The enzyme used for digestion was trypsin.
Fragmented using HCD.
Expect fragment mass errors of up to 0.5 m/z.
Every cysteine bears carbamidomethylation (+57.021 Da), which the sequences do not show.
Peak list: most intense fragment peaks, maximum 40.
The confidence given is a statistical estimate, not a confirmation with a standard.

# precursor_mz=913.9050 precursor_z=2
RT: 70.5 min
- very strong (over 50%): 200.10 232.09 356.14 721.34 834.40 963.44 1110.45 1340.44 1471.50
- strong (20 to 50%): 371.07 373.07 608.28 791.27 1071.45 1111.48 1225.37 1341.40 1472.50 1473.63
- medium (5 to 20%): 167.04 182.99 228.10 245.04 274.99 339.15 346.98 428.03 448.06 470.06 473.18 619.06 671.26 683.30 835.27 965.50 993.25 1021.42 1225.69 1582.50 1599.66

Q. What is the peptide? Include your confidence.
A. NLQMDDFELLCTDGR
Reliability: secure

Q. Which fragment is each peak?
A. 200.10: a2, 228.10: b2, 232.09: y2, 339.15: b3-NH3, 346.98: y3, 356.14: b3, 448.06: y4, 470.06: b4-NH3, 473.18: y8-H2O++, 608.28: y5, 671.26: y11++, 721.34: y6, 791.27: y13-H2O++, 834.40: y7, 835.27: y7 13C, 963.44: y8, 993.25: b8, 1110.45: y9, 1111.48: y9 13C, 1225.37: y10, 1340.44: y11, 1341.40: y11 13C, 1471.50: y12, 1472.50: y12 13C, 1599.66: y13

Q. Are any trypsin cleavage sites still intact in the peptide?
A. There are none.